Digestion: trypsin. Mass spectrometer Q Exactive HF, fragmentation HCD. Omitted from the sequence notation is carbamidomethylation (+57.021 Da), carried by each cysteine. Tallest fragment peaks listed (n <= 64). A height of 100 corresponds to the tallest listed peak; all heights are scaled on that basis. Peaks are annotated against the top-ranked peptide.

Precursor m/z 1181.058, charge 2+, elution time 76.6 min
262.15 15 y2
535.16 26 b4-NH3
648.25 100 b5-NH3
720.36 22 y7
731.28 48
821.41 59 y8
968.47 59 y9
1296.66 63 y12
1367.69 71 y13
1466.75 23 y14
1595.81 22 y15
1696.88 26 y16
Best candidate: CNYNLTEVANTLFTSQSGVSR, 90%
Chemical formula: C99H157N29O36S
Theoretical neutral mass: 2360.1067 Da
Bond coverage: 9 of 20